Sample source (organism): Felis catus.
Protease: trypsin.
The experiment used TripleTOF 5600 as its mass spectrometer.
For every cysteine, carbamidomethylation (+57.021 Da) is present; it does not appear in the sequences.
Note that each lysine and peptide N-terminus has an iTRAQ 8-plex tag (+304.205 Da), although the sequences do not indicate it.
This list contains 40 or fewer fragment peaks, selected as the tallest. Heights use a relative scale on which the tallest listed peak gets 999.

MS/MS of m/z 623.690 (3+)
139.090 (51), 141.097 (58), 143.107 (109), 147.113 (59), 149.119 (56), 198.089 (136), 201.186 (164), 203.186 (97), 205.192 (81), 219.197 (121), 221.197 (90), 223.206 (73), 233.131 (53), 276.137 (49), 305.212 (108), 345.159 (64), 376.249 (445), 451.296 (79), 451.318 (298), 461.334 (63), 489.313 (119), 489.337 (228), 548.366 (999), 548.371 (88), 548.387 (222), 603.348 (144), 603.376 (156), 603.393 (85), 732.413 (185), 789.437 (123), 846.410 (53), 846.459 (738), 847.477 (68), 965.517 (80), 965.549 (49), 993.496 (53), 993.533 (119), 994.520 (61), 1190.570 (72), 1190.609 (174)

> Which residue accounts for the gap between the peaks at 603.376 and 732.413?
The peaks are 129.037 apart, matching glutamate (E) with residue mass 129.043.

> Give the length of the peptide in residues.
It contains 12 residues.

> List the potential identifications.
ALNEGGFQSIPK (prob. 99%)

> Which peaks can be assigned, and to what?
  451.318 y1
  548.371 y2
  376.249 b1
  489.337 b2
  603.376 b3
  732.413 b4
  789.437 b5
  846.459 b6
  993.533 b7
  1190.609 b9-H2O
  461.334 a2
  305.212 whole tag